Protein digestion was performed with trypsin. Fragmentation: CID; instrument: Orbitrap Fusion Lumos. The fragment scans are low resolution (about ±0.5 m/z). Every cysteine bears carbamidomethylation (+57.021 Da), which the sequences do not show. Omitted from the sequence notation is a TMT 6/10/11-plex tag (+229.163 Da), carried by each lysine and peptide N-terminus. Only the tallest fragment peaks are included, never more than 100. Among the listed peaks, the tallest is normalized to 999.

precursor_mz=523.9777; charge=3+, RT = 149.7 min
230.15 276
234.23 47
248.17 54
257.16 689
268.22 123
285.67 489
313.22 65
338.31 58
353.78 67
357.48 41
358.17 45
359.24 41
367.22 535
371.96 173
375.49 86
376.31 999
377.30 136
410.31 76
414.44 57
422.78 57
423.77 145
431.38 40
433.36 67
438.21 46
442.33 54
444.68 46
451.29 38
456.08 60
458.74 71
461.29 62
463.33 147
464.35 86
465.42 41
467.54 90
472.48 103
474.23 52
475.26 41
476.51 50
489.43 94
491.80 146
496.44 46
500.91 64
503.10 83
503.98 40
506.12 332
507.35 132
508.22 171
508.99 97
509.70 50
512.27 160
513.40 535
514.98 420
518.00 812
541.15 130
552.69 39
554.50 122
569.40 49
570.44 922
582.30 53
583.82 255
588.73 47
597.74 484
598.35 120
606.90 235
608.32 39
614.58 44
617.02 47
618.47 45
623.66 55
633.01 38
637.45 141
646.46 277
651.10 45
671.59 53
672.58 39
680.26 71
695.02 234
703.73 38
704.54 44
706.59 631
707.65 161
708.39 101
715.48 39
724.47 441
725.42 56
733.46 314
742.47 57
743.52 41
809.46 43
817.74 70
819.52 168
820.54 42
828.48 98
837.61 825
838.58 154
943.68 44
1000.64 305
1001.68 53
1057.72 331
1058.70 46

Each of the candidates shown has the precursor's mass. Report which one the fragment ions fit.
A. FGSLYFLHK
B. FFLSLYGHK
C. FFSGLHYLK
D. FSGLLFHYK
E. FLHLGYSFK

B: FFLSLYGHK.

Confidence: near certain, 99%
Ions assigned:
y1+	376.31
y3+	570.44
b5+	837.61
parent-H2O+++	518.00
y2++	257.16
y2+	513.40
y4++	367.22
y3++	285.67
y8++ or b8++	597.74
b4+	724.47
b7+	1057.72
y4+	733.46
b6+	1000.64
b5-H2O+	819.52
b5+ isotope	838.58
b6-H2O++	491.80
y5++	423.77
b3+	637.45
y6++	467.54
b4+ isotope	725.42
b6+ isotope	1001.68
b7+ isotope	1058.70
b5-H2O+ isotope	820.54